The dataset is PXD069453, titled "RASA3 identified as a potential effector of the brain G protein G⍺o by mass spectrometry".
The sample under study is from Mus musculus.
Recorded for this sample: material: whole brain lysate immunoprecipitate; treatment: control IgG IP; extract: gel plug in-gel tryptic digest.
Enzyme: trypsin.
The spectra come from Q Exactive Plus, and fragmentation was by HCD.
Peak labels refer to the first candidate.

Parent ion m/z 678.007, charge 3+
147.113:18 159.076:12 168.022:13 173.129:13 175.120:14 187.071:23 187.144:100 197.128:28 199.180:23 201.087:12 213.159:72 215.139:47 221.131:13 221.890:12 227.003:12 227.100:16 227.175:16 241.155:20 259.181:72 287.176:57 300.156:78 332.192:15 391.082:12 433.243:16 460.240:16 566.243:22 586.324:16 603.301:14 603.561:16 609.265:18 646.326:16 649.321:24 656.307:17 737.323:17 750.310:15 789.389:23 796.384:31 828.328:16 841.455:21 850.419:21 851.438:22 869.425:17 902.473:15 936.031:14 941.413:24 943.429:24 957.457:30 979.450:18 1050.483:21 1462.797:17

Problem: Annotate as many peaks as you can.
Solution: y1 +K (147.11) | y4 +EM(+15.99)W (609.27) | y5 +Q (737.32) | y6 +L (850.42) | y7 +E (979.45) | y8 +A (1050.48) | b2 +TL (215.14) | b7 (586.32) | b10 +GPE (869.43) | y18-NH3++ (957.46) | b2-H2O (197.13) | b10-H2O (851.44) | a2 (187.14)

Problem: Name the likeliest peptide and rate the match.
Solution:
- TLGTAAAGPELAELQEM(+15.99)WK	99%